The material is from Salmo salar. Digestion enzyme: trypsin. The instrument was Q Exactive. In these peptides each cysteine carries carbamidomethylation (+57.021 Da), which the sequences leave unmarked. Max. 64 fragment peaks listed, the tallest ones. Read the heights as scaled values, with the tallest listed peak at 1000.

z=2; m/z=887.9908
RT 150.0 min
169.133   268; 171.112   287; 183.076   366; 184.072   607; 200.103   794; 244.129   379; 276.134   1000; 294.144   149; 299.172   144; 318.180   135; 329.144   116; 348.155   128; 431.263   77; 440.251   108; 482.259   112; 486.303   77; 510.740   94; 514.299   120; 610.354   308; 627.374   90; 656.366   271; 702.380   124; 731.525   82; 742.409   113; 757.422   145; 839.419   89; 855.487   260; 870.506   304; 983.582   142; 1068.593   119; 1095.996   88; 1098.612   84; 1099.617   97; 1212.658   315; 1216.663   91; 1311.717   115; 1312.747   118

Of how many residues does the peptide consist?
A total of 16 residues.

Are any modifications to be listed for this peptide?
No.

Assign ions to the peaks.
y2+ = 294.144; b2+ = 244.129; b4+ = 440.251; b6+ = 610.354; b7+ = 757.422; b8+ = 870.506; b9+ = 983.582; b10+ = 1098.612; b11+ = 1212.658; b12+ = 1311.717; b12++ = 656.366; y2-H2O+ = 276.134; y3-NH3+ = 348.155; internal-VAQ = 299.172; internal-GLF = 318.180; internal-DNV = 329.144; internal-GLFL = 431.263; internal-PVGLF = 514.299; b10+ isotope = 1099.617

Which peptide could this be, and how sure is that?
KDPVGLFLLDNVVAQF
How sure: 99%
Alternatives: n/a

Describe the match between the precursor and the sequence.
The deviation from the calculated m/z of 887.9905 is +0.3 ppm.